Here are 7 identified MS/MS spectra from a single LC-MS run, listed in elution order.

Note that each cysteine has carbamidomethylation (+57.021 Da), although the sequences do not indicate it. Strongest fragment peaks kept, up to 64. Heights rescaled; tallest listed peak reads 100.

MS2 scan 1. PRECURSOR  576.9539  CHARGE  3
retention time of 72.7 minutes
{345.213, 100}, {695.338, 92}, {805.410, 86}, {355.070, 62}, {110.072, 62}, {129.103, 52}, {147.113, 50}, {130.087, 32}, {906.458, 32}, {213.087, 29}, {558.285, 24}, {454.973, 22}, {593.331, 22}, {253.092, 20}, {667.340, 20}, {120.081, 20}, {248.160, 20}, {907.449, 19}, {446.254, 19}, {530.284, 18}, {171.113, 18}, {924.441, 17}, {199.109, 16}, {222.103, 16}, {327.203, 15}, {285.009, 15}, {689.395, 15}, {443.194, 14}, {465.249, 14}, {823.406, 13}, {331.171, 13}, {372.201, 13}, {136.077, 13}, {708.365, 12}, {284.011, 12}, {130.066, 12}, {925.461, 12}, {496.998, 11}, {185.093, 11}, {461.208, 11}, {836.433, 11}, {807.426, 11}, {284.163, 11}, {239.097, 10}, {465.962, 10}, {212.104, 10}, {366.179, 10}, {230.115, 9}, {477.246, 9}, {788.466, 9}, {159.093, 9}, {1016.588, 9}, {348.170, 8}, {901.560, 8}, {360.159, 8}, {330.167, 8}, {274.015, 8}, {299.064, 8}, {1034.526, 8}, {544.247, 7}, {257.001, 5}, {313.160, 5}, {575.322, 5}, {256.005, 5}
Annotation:
147.113	y1 +K
248.160	y2 +T
345.213	y3 +P
446.254	y4 +T
593.331	y5 +F
708.365	y6 +D
805.410	y7 +P
906.458	y8 +T
1034.526	y9 +Q
372.201	b3 +RQS
558.285	b4 +W
695.338	b5 +H
348.170	b5++
823.406	b6 +Q
924.441	b7 +T
129.103	y1-H2O
130.087	y1-NH3
327.203	y3-H2O
575.322	y5-H2O
530.284	a4
667.340	a5
171.113	int. TP-CO
185.093	int. PD-CO
199.109	int. TP
212.104	int. QT-H2O
213.087	int. PD
230.115	int. QT
360.159	int. PDF
110.072	immonium H
120.081	immonium F
159.093	immonium W
Candidates:
  RQSWHQTPDFTPTK, 0.99
Elemental formula: C77H113N23O23; Protein's organism: Homo sapiens

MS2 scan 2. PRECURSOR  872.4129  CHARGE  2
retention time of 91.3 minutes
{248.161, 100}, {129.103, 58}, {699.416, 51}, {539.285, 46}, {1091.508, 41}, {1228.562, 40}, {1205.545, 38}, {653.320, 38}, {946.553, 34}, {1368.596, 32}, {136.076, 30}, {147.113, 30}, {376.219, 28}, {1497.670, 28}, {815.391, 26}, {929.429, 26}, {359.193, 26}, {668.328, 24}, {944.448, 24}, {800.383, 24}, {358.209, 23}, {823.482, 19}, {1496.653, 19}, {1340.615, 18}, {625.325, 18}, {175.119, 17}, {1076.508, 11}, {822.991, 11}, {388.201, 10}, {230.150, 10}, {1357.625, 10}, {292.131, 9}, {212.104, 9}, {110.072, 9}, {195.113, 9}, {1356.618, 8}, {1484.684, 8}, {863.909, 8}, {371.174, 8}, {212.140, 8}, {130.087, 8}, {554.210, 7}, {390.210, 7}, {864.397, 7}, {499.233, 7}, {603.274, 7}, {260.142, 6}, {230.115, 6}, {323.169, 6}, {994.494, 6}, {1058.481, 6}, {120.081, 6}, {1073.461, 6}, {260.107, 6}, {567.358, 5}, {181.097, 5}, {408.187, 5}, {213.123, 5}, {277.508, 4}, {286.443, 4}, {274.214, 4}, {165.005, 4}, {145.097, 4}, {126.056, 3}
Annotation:
147.113	y1 +K
248.161	y2 +T
376.219	y3 +Q
539.285	y4 +Y
668.328	y5 +E
815.391	y6 +F
944.448	y7 +E
1091.508	y8 +F
1228.562	y9 +H
1356.618	y10 +Q
1484.684	y11 +Q
260.142	b2 +KM
388.201	b3 +Q
653.320	b5 +QH
800.383	b6 +F
929.429	b7 +E
1076.508	b8 +F
1205.545	b9 +E
603.274	b9++
1368.596	b10 +Y
1496.653	b11 +Q
129.103	y1-H2O
130.087	y1-NH3
230.150	y2-H2O
358.209	y3-H2O
359.193	y3-NH3
371.174	b3-NH3
499.233	b4-NH3
1058.481	b8-H2O
625.325	a5
1340.615	a10
863.909	precursor-NH3++
212.104	int. QT-H2O
230.115	int. QT
260.107	int. MQ
292.131	int. YQ
110.072	immonium H
120.081	immonium F
136.076	immonium Y
1357.625	y10 13C
Candidates:
  KMQQHFEFEYQTK, 0.99
Elemental formula: C79H114N20O23S; Protein's organism: Homo sapiens

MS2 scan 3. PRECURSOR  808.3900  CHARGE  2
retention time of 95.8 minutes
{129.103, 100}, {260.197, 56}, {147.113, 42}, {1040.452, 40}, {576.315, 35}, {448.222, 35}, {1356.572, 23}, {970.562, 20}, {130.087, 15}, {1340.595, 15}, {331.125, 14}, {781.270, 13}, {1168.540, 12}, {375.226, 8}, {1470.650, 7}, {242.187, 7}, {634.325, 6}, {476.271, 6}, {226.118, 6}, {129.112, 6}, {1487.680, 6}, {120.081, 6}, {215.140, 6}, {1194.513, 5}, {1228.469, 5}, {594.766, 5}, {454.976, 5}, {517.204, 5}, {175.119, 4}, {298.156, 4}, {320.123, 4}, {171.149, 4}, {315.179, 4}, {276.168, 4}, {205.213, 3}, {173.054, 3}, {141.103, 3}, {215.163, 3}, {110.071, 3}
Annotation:
147.113	y1 +K
260.197	y2 +L
375.226	y3 +D
476.271	y4 +T
1040.452	y8
1168.540	y9 +K
1340.595	y11 +GD
1487.680	y12 +F
276.168	b2 +KF
448.222	b4 +GD
576.315	b5 +K
1356.572	b11
129.103	y1-H2O
130.087	y1-NH3
242.187	y2-H2O
1470.650	y12-NH3
315.179	b3-H2O
173.054	int. GD
320.123	int. FGD
781.270	int. PCCFTD
120.081	immonium F
Candidates:
  KFGDKPCCFTDLK, 0.90
Elemental formula: C71H110N18O21S2; Protein's organism: Homo sapiens

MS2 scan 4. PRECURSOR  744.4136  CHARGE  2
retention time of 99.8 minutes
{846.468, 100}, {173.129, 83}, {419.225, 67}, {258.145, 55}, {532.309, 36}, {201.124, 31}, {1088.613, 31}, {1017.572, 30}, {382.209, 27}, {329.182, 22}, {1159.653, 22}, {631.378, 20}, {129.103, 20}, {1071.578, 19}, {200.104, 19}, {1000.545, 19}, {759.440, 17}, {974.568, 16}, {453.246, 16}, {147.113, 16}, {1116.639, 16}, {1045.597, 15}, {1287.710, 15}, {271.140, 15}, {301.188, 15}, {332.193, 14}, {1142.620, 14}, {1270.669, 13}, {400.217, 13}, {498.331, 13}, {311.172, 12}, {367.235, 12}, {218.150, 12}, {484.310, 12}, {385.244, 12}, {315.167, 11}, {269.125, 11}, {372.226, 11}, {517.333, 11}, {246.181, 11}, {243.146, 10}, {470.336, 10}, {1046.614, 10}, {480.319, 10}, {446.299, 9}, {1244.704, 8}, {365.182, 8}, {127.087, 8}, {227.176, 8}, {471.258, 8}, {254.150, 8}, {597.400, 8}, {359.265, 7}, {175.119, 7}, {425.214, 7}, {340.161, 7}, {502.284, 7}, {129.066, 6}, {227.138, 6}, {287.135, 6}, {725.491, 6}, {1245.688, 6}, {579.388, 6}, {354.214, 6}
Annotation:
147.113	y1 +K
218.150	y2 +A
332.193	y3 +N
419.225	y4 +S
532.309	y5 +I
631.378	y6 +V
759.440	y7 +Q
846.468	y8 +S
1017.572	y9 +K[Carbamyl]
1088.613	y10 +A
1159.653	y11 +A
1287.710	y13 +GA
201.124	b2 +SI
258.145	b3 +G
329.182	b4 +A
400.217	b5 +A
471.258	b6 +A
1270.669	b13
129.103	y1-H2O
315.167	y3-NH3
1000.545	y9-NH3
1071.578	y10-NH3
1142.620	y11-NH3
311.172	b4-H2O
382.209	b5-H2O
453.246	b6-H2O
173.129	a2
301.188	a4
372.226	a5
129.066	int. GA
200.104	int. GAA
243.146	int. AK[Carbamyl]
271.140	int. GAAA
Candidates:
  SIGAAAK[Carbamyl]SQVISNAK, 0.99
Elemental formula: C62H110N20O22; Protein's organism: Homo sapiens

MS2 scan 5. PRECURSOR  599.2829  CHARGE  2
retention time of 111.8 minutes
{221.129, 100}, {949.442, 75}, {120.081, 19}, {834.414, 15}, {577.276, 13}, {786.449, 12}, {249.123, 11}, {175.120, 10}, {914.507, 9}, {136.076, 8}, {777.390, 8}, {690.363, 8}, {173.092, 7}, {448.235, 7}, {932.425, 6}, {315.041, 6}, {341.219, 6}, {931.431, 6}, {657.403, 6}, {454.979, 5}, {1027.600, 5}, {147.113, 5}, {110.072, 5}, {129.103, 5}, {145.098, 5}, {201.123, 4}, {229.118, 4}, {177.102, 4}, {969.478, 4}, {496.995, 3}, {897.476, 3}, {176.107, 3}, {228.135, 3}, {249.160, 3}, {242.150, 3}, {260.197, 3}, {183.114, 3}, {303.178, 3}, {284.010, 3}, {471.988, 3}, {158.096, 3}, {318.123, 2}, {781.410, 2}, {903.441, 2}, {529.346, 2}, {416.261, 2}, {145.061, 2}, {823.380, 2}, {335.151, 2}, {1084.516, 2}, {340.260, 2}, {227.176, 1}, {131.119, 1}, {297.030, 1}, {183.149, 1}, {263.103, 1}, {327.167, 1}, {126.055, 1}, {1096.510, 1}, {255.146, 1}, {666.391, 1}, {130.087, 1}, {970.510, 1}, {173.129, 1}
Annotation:
175.120	y1 +R
335.151	y2 +C
448.235	y3 +L
577.276	y4 +E
690.363	y5 +I
777.390	y6 +S
834.414	y7 +G
949.442	y8 +N[Deamidated]
1096.510	y9 +F
249.123	b2 +TF
318.123	y2-NH3
931.431	y8-H2O
932.425	y8-NH3
221.129	a2
145.061	int. GS
173.129	int. SI-CO
183.114	int. SI-H2O
201.123	int. SI
263.103	int. FN[Deamidated]
120.081	immonium F
Candidates:
  TFN[Deamidated]GSIELCR, 0.99
Elemental formula: C50H80N14O18S; Protein's organism: Homo sapiens

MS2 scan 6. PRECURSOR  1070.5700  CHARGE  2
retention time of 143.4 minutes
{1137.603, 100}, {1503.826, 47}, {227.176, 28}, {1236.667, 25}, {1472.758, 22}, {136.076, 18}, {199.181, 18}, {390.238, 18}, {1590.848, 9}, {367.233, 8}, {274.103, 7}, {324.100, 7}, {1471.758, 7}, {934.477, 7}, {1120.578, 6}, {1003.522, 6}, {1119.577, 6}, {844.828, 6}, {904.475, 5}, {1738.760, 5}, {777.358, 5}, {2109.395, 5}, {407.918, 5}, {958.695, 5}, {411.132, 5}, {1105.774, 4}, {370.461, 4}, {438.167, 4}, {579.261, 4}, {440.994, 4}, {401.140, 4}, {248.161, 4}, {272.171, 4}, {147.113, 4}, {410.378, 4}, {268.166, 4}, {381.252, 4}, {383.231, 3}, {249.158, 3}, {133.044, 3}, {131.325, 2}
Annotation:
147.113	y1 +K
1137.603	y11
1236.667	y12 +V
1503.826	y15 +PGL
1590.848	y16 +S
227.176	b2 +II
390.238	b3 +Y
1003.522	b9
1119.577	y11-H2O
1120.578	y11-NH3
199.181	a2
268.166	int. PGL
324.100	int. YC
367.233	int. PGLV
411.132	int. YCS
133.044	immonium C(cam)
136.076	immonium Y
Candidates:
  IIYCSPGLVPTANLNHSVGK, 0.90
Elemental formula: C95H154N26O28S; Protein's organism: Homo sapiens

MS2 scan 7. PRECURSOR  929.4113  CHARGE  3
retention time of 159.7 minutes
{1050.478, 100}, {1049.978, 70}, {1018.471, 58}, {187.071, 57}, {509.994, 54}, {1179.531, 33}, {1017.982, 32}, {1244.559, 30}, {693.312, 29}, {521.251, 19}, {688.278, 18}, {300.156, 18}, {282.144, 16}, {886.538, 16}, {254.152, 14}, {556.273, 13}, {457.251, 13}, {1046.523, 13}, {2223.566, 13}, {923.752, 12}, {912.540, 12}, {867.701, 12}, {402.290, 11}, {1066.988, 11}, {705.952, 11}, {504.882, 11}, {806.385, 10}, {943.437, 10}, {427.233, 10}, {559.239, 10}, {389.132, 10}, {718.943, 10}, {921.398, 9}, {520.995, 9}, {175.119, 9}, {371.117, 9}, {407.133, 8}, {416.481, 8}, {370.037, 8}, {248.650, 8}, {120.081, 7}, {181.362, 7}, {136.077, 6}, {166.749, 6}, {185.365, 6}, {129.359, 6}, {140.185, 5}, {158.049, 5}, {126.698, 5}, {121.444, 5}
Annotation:
175.119	y1 +R
521.251	y4 +AM[Oxidation]Q
806.385	y7 +LGD
943.437	y8 +H
1049.978	y18++
1179.531	y21++ +SGD
187.071	b2 +EG
300.156	b3 +I
688.278	b7
457.251	y4-CH4SO
1017.982	y18-CH4SO++
282.144	b3-H2O
389.132	int. ESGD
120.081	immonium F
136.077	immonium Y
1050.478	y18++ 13C
Candidates:
  EGIESGDPGTDDGRFYFHLGDAM[Oxidation]QR, 0.90
Elemental formula: C118H172N34O43S; Protein's organism: Homo sapiens

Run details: The sample was prepared from Homo sapiens. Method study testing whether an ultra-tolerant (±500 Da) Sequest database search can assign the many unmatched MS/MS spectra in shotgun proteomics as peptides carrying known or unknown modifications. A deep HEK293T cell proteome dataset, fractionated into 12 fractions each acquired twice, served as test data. Cleaved with trypsin. These are HCD spectra.